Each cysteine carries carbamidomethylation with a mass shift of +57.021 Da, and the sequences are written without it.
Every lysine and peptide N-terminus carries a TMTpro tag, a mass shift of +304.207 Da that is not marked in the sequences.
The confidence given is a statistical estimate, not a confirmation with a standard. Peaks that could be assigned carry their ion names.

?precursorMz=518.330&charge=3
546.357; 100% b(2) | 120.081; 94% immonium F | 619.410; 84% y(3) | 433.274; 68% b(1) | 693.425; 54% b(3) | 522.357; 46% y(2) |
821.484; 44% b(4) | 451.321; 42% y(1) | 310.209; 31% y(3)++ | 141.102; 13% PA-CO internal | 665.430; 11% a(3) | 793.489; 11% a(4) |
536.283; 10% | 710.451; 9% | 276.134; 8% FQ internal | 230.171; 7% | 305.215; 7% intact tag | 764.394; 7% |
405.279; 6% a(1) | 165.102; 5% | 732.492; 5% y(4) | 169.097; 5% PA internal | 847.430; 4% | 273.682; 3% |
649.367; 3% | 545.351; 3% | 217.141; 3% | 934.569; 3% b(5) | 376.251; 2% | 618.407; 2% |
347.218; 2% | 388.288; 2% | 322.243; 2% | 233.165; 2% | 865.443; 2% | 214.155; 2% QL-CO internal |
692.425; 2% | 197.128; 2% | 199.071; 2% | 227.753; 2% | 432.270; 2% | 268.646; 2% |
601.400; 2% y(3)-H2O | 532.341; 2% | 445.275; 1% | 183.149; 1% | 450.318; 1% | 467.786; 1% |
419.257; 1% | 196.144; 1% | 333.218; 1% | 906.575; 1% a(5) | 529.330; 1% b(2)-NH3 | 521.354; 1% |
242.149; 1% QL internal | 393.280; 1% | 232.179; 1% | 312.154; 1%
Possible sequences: {"QLFQLPAK": "99%"}
PTMs: only the fixed ones
Monoisotopic mass: 1551.9634 Da
Intensity explained: 87%
Backbone bonds with an ion: 7 of 7
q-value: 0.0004
Organism: Homo sapiens
Measured neutral mass: 1551.968 Da

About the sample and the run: Sample species: Homo sapiens. Experimental condition: material: cells. Proteolytic enzyme: trypsin. Spectra were acquired by HCD fragmentation.